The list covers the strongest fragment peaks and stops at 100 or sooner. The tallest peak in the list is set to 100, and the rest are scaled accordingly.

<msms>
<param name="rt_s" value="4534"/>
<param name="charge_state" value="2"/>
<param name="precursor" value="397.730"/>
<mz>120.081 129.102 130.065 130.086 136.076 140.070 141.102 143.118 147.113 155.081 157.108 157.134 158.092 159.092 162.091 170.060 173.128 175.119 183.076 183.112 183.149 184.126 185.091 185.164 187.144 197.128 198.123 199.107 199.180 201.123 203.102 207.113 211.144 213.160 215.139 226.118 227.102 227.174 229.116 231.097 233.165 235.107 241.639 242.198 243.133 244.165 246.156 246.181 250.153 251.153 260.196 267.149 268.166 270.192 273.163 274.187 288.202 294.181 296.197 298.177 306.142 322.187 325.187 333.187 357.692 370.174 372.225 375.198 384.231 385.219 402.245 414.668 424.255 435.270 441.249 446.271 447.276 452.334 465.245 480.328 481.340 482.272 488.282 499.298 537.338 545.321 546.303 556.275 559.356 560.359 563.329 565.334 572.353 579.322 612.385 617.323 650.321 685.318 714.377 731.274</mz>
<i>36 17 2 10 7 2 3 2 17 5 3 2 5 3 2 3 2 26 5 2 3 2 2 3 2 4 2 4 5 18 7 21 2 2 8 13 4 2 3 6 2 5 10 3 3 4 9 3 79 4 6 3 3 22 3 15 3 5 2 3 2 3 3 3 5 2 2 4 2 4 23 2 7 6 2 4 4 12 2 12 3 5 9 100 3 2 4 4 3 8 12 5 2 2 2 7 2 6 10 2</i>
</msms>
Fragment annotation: 175.119 (y1 +R), 274.187 (y2 +V), 402.245 (y3 +Q), 499.298 (y4 +P), 250.153 (y4^2), 612.385 (y5 +L), 183.076 (b2 +[-17.0265]-QA), 157.108 (y1-18), 158.092 (y1-17), 385.219 (y3-17), 482.272 (y4-17), 241.639 (y4-17^2), 375.198 (b4-18), 155.081 (a2), 268.166 (a3), 325.187 (int(PQV))
First choice: [-17.0265]-QALPQVR [98%]
Modifications: cyclisation to pyroglutamate on the N-terminus | Intensity explained: 39% | Cleavages seen: 5 of 6 | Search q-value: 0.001 | Protein match: Copine-1 (CPNE1, Q99829) | Species: Homo sapiens | Stretches of unproven order: Q1-A2

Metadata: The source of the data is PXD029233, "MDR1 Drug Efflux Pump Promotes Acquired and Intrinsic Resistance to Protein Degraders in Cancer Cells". Sample organism: Homo sapiens. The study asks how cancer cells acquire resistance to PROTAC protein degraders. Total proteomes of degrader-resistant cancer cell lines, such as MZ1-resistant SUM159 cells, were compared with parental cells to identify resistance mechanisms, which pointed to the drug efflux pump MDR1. Sample conditions: strain: SUM159; material: cancer cells; resistance: MZ1-resistant; extract: total proteome. The enzyme used for digestion was trypsin. Fragmentation | HCD.